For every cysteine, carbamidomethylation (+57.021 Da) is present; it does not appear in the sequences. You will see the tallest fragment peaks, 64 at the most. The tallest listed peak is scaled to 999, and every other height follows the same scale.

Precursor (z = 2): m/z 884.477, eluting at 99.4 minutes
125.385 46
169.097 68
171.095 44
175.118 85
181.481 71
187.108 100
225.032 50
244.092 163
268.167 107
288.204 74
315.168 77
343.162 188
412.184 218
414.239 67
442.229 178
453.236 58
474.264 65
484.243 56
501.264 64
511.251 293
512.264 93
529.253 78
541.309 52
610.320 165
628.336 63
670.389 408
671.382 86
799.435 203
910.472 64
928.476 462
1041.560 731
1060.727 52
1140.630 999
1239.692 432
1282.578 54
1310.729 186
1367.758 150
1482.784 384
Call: VSVN[+0.9840]GAVVLEEPVGELR [confident, 99%]
Chemical formula: C77H130N20O27; Bonds covered: 13 of 16; Order not shown by the fragments: V1-S2, P12-V13, G14-E15
Interpreted peaks: 169.097 [b2-H2O] | 175.118 [y1] | 187.108 [b2] | 244.092 [int N[+0.9840]GA] | 268.167 [b3-H2O] | 288.204 [y2] | 343.162 [int VN[+0.9840]GA] | 474.264 [y4] | 511.251 [b6-H2O] | 610.320 [b7-H2O] | 628.336 [b7] | 670.389 [y6] | 799.435 [y7] | 910.472 [y8-H2O] | 928.476 [y8] | 1041.560 [y9] | 1140.630 [y10] | 1239.692 [y11] | 1310.729 [y12] | 1367.758 [y13] | 1482.784 [y14]

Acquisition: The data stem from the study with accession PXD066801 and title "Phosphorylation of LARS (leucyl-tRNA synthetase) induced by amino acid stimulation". In terms of species, the sample is from Homo sapiens. Sample details: strain: HEK293T; material: cells; genotype: overexpression of FLAG-tagged LARS; extract: anti-FLAG affinity purification, in-gel digest of LARS band. The proteins were cleaved with trypsin. Source instrument: Orbitrap Eclipse.